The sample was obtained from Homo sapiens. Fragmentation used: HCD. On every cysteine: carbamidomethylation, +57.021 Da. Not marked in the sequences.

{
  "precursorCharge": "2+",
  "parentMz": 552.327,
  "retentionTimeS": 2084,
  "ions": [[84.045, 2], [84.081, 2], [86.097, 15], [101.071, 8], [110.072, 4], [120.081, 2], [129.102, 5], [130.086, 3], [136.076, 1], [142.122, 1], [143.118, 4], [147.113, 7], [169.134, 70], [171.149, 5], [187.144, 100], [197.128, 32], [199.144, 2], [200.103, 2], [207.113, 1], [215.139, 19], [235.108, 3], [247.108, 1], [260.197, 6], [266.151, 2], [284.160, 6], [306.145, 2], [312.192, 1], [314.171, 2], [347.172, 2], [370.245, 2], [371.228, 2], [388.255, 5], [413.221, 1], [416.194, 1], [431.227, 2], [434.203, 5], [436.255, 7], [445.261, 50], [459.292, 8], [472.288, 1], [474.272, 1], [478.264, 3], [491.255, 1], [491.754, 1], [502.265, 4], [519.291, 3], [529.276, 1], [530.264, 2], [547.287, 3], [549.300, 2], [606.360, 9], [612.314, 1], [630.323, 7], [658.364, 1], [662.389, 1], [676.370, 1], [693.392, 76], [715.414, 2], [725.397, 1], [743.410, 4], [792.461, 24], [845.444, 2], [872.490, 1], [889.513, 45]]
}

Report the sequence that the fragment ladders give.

A precursor at m/z 552.327 with charge 2+ means a neutral mass of 1102.639 Da.

Stepping through the y ions from the C-terminus, beginning from water plus a proton (19.018):
y1 147.113: +128.095 = K
y2 260.197: +113.084 = L/I
y3 388.255: +128.058 = Q
y4 459.292: +71.037 = A
y5 606.360: +147.068 = F
y6 693.392: +87.032 = S
y7 792.461: +99.069 = V
y8 889.513: +97.052 = P
Last y ion to whole peptide (MH+): 214.13 = maybe L/I + T; order not shown

We read the b series from the N-terminus, starting from a proton (1.007):
b2 215.139: +214.132 = maybe L/I + T; order not shown
b3 312.192: +97.053 = P

From these steps alone: <214.132>PVSFAQLK. Each L may be isoleucine.

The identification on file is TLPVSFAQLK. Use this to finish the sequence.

The gap of 214.132 is TL, calculated 214.132.
Its calculated mass is 1102.639 Da, and the precursor gives 1102.639.

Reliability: secure, 99%
Ions assigned: y(1) = 147.113 | y(2) = 260.197 | y(3) = 388.255 | y(4) = 459.292 | y(5) = 606.360 | y(6) = 693.392 | y(7) = 792.461 | y(8) = 889.513 | y(8) 2+ = 445.261 | b(2) = 215.139 | b(3) = 312.192 | y(1)-H2O = 129.102 | y(1)-NH3 = 130.086 | y(3)-H2O = 370.245 | y(3)-NH3 = 371.228 | y(6)-NH3 = 676.370 | y(8)-NH3 = 872.490 | y(8)-H2O 2+ = 436.255 | b(2)-H2O = 197.128 | a(2) = 187.144 | internal-AQ = 200.103 | internal-SF-CO = 207.113 | internal-SF = 235.108 | internal-PVS-H2O = 266.151 | internal-PVS = 284.160 | internal-SFA = 306.145 | internal-FAQ = 347.172 | internal-PVSF = 431.227 | internal-SFAQ = 434.203 | internal-PVSFA = 502.265 | internal-PVSFAQ = 630.323 | Imm-Q-NH3 = 84.045 | Imm-K-NH3 = 84.081 | Imm-L/I = 86.097 | Imm-Q = 101.071 | Imm-F = 120.081